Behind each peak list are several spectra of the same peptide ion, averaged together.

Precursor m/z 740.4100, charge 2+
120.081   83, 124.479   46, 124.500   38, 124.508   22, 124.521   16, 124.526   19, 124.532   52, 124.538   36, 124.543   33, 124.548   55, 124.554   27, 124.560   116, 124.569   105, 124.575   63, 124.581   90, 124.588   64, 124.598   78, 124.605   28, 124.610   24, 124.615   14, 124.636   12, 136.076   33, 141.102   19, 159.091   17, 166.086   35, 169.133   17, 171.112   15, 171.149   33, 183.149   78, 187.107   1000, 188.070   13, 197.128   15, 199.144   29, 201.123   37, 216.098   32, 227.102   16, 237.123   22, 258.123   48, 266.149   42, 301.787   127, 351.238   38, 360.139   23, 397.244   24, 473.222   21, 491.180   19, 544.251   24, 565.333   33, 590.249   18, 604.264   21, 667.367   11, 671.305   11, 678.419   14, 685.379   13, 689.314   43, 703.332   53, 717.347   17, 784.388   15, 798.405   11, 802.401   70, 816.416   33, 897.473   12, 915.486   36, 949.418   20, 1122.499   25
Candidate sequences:
1. VVMTEELLPAPIPA, probability 90%
Bond coverage: 6 of 13
Species: Escherichia coli
What each peak is: 187.11: y2 | 802.40: b7 | 689.31: b6 | 266.15: int PAP | 915.49: b8 | 171.15: a2 | 565.33: y6 | 199.14: b2 | 397.24: y4 | 360.14: int TEE | 473.22: int TEEL | 491.18: int MTEE | 784.39: b7-H2O | 678.42: y7 | 897.47: b8-H2O | 671.31: b6-H2O

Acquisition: The biological source of the sample is Escherichia coli. Dissociation method: HCD.